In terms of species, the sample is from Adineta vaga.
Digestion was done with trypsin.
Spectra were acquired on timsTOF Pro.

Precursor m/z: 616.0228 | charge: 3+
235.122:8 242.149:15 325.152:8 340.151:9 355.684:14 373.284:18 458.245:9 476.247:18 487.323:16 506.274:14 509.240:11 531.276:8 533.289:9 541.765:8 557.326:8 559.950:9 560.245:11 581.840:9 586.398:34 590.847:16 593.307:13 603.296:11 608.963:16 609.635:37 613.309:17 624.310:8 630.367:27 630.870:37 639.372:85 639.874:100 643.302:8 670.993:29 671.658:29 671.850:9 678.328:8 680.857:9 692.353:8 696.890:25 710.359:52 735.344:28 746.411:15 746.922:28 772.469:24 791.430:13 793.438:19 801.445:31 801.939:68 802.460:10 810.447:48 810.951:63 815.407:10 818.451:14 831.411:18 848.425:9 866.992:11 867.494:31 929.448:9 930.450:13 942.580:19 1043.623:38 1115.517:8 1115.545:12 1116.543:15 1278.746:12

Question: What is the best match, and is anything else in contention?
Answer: LIQVDPHTGLWVNILK
Posterior probability: 99%

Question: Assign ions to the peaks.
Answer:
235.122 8 none
242.149 15 none
325.152 8 none
340.151 9 none
355.684 14 none
373.284 18 y3
458.245 9 none
476.247 18 none
487.323 16 y4
506.274 14 int PHTGL
509.240 11 none
531.276 8 none
533.289 9 none
541.765 8 none
557.326 8 none
559.950 9 none
560.245 11 none
581.840 9 y10-H2O 2+
586.398 34 y5
590.847 16 y10 2+
593.307 13 none
603.296 11 none
608.963 16 none
609.635 37 none
613.309 17 none
624.310 8 none
630.367 27 y11-H2O 2+
630.870 37 y11-NH3 2+
639.372 85 y11 2+
639.874 100 y11 2+ 13C
643.302 8 none
670.993 29 none
671.658 29 none
671.850 9 b12-NH3 2+
678.328 8 none
680.857 9 none
692.353 8 int PHTGLW
696.890 25 y12 2+
710.359 52 none
735.344 28 none
746.411 15 y13 2+
746.922 28 none
772.469 24 y6
791.430 13 none
793.438 19 none
801.445 31 y14-H2O 2+
801.939 68 y14-NH3 2+
802.460 10 none
810.447 48 y14 2+
810.951 63 y14 2+ 13C
815.407 10 none
818.451 14 none
831.411 18 none
848.425 9 none
866.992 11 y15 2+
867.494 31 none
929.448 9 none
930.450 13 none
942.580 19 y8
1043.623 38 y9
1115.517 8 none
1115.545 12 none
1116.543 15 none
1278.746 12 none